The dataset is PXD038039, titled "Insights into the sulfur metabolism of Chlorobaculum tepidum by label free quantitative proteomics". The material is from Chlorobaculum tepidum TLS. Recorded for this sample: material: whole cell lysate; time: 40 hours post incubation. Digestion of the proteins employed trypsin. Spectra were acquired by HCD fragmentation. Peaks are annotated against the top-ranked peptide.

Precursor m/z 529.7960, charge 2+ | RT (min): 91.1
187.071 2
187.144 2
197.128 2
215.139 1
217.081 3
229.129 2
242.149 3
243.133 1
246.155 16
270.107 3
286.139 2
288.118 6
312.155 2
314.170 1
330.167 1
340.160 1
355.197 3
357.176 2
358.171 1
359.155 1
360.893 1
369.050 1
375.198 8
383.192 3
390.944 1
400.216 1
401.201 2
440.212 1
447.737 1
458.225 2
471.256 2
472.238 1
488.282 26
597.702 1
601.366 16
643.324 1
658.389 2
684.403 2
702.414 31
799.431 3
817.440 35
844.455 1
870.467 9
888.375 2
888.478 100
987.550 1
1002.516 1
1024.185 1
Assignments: 246.16 [y2+], 375.20 [y3+], 488.28 [y4+], 601.37 [y5+], 702.41 [y6+], 817.44 [y7+], 888.48 [y8+], 987.55 [y9+], 242.15 [b3+], 357.18 [b4+], 458.23 [b5+], 229.13 [y2-NH3+], 358.17 [y3-NH3+], 471.26 [y4-NH3+], 799.43 [y7-H2O+], 400.22 [y7-H2O++], 870.47 [y8-H2O+], 440.21 [b5-H2O+], 187.07 [internal AD], 187.14 [internal TI-CO], 197.13 [internal TI-H2O], 215.14 [internal TI], 217.08 [internal DT], 243.13 [internal LE], 270.11 [internal ADT-H2O], 286.14 [internal VAD], 288.12 [internal ADT], 312.16 [internal DTI-H2O], 314.17 [internal LEA], 330.17 [internal DTI], 401.20 [internal ADTI]
Best candidate: AVADTILEAR [0.99]
Chemical formula: C45H79N13O16 | Monoisotopic mass: 1057.5768 Da | Mass error: +0.6 ppm | Bond coverage: 8 of 9 | Species: Chlorobaculum tepidum | Residues the ladder does not order: A9-R10